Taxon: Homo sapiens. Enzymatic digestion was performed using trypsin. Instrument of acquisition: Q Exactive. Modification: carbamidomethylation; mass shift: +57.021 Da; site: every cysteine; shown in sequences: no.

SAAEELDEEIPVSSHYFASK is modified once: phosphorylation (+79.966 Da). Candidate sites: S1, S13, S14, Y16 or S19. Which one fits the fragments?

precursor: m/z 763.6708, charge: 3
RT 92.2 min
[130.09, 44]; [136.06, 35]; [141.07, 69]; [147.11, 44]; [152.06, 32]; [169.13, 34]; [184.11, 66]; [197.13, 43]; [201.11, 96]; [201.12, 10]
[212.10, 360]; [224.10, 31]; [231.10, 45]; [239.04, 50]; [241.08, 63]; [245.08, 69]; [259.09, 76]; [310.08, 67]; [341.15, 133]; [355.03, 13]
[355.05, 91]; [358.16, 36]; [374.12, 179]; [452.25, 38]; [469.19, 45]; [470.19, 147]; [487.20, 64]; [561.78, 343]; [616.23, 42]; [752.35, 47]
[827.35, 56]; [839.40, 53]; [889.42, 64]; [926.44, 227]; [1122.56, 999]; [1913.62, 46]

The site is S1, and the peptide is written S[Phospho]AAEELDEEIPVSSHYFASK. Fits S1, not S13: y10^2+ at 561.78, y8 at 926.44 and y10 at 1122.56. y10^2+ at 561.78, y8 at 926.44 and y10 at 1122.56 can be explained by S1 but not by S14. The ions y10^2+ at 561.78, y8 at 926.44 and y10 at 1122.56 fit S1 and not Y16.

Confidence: 99%
Annotation:
- y1-NH3, 130.09
- b2-H3PO4, 141.07
- y1, 147.11
- internal PV-CO, 169.13
- internal PV, 197.13
- b3-H3PO4, 212.10
- internal EE-CO, 231.10
- b2, 239.04
- internal EE-H2O, 241.08
- internal DE, 245.08
- internal EE, 259.09
- b3, 310.08
- b4-H3PO4, 341.15
- internal ELD, 358.16
- internal DEE, 374.12
- y4, 452.25
- b5-H3PO4, 470.19
- internal EELD, 487.20
- y10^2+, 561.78
- b8-H3PO4, 827.35
- y7, 839.40
- y8, 926.44
- y10, 1122.56